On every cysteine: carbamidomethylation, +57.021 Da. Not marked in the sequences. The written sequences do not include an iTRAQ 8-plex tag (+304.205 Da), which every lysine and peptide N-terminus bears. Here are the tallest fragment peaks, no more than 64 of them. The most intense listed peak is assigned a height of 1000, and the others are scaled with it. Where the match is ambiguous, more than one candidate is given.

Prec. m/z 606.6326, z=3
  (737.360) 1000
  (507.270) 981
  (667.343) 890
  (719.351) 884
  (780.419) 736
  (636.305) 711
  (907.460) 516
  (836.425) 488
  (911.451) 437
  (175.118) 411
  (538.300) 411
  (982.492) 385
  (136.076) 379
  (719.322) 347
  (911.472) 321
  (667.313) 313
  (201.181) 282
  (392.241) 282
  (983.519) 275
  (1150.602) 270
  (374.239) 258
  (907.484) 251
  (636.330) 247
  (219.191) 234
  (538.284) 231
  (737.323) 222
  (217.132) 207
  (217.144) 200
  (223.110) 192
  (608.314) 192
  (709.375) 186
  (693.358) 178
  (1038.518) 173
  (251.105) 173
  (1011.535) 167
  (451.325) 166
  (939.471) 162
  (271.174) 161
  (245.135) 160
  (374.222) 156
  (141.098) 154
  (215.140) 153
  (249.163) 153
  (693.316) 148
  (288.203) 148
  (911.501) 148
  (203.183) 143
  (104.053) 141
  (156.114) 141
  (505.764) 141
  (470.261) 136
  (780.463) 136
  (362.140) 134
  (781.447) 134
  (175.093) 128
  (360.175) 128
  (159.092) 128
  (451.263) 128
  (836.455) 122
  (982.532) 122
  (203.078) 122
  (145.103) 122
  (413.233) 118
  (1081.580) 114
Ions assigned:
imm. M 104.053
imm. Y 136.076
y1 175.118
y2-NH3 271.174
y2 288.203
b1 392.241
y3 451.263
b2 507.270
y4 538.300
a3 608.314
b3 636.305
y5 667.343
b4-H2O 719.351
b4 737.360
y6 780.419
b5 836.425
b6 907.460
y7 911.472
y8 982.492
b7 1038.518
y9 1081.580
Plausible peptides:
1. SDETVAMIESYLR: very high, 99%
Chemical formula: C71[13C]7H128N19[15N]O27S
Error: -23.3 ppm
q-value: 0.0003
Stretches of unproven order: none

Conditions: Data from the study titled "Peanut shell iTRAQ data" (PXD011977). The sample was sourced from Arachis hypogaea. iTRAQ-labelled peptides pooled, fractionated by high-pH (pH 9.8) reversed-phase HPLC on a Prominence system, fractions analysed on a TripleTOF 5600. Recorded for this sample: run type: fraction series; material: shell; extract: high-pH reversed-phase peptide fraction; itraq channels: mixed treatment conditions. Digestion protease: trypsin. Mass spectrometer used: TripleTOF 5600.